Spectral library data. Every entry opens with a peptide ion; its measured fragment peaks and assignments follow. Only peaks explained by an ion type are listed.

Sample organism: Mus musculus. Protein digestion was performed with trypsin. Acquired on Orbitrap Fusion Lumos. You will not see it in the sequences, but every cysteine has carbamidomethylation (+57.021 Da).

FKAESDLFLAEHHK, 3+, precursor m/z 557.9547
[110.071] 0.12 "H immonium"
[120.081] 0.76 "F immonium"
[129.102] 1.00 "y1-18"
[130.087] 0.05 "y1-17"
[147.113] 0.07 "y1"
[173.092] 0.10 "int. AE-28"
[201.087] 0.13 "int. AE"
[233.165] 0.06 "int. LF-28"
[259.143] 0.03 "b2-17"
[261.159] 0.03 "int. LF"
[266.161] 0.14 "y2-18"
[275.125] 0.09 "int. HH"
[276.171] 0.15 "b2"
[284.172] 0.24 "y2"
[311.161] 0.06 "y5^2"
[316.151] 0.05 "int. SDL"
[338.147] 0.05 "int. AEH"
[347.207] 0.06 "b3"
[367.702] 0.08 "y6^2"
[403.146] 0.09 "int. AESD"
[421.230] 0.19 "y3"
[441.236] 0.07 "y7^2"
[451.228] 0.04 "int. LAEH"
[475.204] 0.10 "int. AEHH"
[497.776] 0.04 "y8^2"
[508.930] 0.06 "y13^3"
[532.268] 0.06 "y4-18"
[550.275] 0.16 "y4"
[598.809] 0.08 "y10^2"
[603.299] 0.08 "y5-18"
[621.310] 0.63 "y5"
[678.310] 0.21 "b6"
[689.837] 0.07 "y12-18^2"
[698.846] 0.29 "y12^2"
[716.381] 0.05 "y6-18"
[734.394] 0.48 "y6"
[762.896] 0.06 "y13^2"
[763.397] 0.09 "a7"
[791.393] 0.33 "b7"
[863.453] 0.04 "y7-18"
[881.464] 0.25 "y7"
[920.453] 0.04 "b8-18"
[938.462] 0.21 "b8"
[994.546] 0.05 "y8"
[1196.608] 0.09 "y10"
Conf.: 99%

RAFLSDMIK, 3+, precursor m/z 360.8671
[104.053] 0.29 "M immonium"
[112.086] 0.04 "R-17 immonium"
[120.081] 0.40 "F immonium"
[129.102] 0.17 "y1-18"
[130.086] 0.17 "y1-17"
[147.113] 0.34 "y1"
[175.071] 0.03 "int. SD-28"
[200.151] 0.14 "a2"
[203.066] 0.10 "int. SD"
[211.118] 0.05 "b2-17"
[217.137] 0.11 "int. MI-28"
[219.079] 0.08 "int. DM-28"
[228.145] 0.35 "b2"
[242.186] 0.03 "y2-18"
[245.132] 0.02 "int. MI"
[247.075] 0.10 "int. DM"
[260.197] 0.22 "y2"
[316.096] 0.03 "int. SDM-18"
[316.153] 0.03 "int. LSD"
[334.107] 0.19 "int. SDM"
[347.219] 0.86 "a3"
[357.204] 0.02 "b3-18"
[358.189] 0.02 "b3-17"
[375.214] 1.00 "b3"
[391.237] 0.13 "y3"
[460.303] 0.28 "a4"
[488.299] 0.20 "b4"
[506.264] 0.11 "y4"
[557.320] 0.02 "b5-18"
[593.296] 0.21 "y5"
[672.344] 0.07 "b6-18"
[690.363] 0.04 "b6"
Conf.: 99%

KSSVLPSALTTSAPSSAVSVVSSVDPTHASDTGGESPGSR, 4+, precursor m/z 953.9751
[167.082] 0.14 "int. PS-18"
[185.092] 0.30 "int. PS"
[187.109] 0.14 "int. SV"
[254.114] 0.44 "int. PSS-18"
[256.129] 0.30 "int. PSA"
[272.126] 0.16 "int. PSS"
[343.161] 0.49 "int. SAPS"
[369.212] 0.21 "int. LPSA"
[376.717] 0.18 "b8-18^2"
[402.235] 0.18 "b4"
[416.226] 0.31 "y4"
[483.788] 0.15 "b10-18^2"
[487.327] 0.15 "a5"
[492.787] 0.29 "b10^2"
[497.308] 0.20 "b5-18"
[503.258] 0.46 "y5"
[515.320] 0.68 "b5"
[613.349] 0.15 "b13-18^2"
[629.267] 0.20 "y13^2"
[699.406] 0.14 "b7"
[728.322] 0.62 "y15^2"
[746.342] 0.20 "y8"
[770.441] 0.62 "b8"
[785.840] 0.22 "y16^2"
[847.389] 0.60 "y9"
[878.885] 0.27 "y18^2"
[883.523] 0.65 "b9"
[922.409] 0.54 "y19^2"
[962.422] 0.16 "y10"
[971.941] 0.71 "y20^2"
[984.567] 0.22 "b10"
[1021.481] 0.22 "y21^2"
[1049.450] 0.53 "y11"
[1064.994] 0.65 "y22^2"
[1114.530] 0.29 "y23^2"
[1115.032] 0.44 "y23^2 iso1"
[1120.489] 0.55 "y12"
[1150.058] 0.15 "y24^2"
[1193.563] 0.14 "y25^2"
[1225.687] 0.26 "b13-18"
[1243.689] 0.74 "b13"
[1257.542] 0.27 "y13"
[1285.609] 0.89 "y27^2"
[1455.652] 1.00 "y15"
[1570.679] 0.27 "y16"
Conf.: 99%